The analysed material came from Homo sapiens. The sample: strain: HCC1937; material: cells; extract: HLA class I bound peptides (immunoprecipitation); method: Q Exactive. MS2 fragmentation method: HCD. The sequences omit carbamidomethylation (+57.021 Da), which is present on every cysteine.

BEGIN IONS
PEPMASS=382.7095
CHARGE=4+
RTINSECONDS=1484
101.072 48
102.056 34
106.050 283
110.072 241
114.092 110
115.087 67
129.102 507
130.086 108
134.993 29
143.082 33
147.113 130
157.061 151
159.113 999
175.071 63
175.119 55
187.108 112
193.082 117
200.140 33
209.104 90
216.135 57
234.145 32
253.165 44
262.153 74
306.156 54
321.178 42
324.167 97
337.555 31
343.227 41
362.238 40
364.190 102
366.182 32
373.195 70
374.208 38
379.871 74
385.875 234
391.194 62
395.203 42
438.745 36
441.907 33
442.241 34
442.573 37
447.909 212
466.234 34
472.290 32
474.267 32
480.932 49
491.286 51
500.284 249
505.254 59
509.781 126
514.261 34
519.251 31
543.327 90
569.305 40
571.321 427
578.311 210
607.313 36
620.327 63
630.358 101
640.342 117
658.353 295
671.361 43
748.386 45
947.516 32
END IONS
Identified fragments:
101.072 Imm-Q
102.056 Imm-E
110.072 Imm-H
115.087 internal AA-CO
129.102 y1-H2O
130.086 y1-NH3
143.082 internal AA
147.113 y1
159.113 a2
187.108 b2
200.140 internal AK
209.104 internal HA
216.135 internal SK
306.156 internal SVH-H2O
324.167 internal SVH
362.238 y3
366.182 y6-NH3++
385.875 y10+++
395.203 internal SVHA
438.745 y7++
447.909 y12+++
474.267 y8++
480.932 y13+++
491.286 y4
509.781 y9++
569.305 y10-H2O++
578.311 y10++
620.327 y5
671.361 y12++
748.386 y6
947.516 y8
Peptide: SVSVHAAKQEESKK
Probability correct: 0.99
Other possibilities: none in contention
PTMs: none
Precursor error: +2.4 ppm
Matched intensity: 56%
Bond coverage: 11 of 13
From protein: MICOS complex subunit MIC27 (APOOL, Q6UXV4)
Species: Homo sapiens
Observed mass: 1526.809 Da
Residues whose order the peaks leave open: S3-V4, S12-K13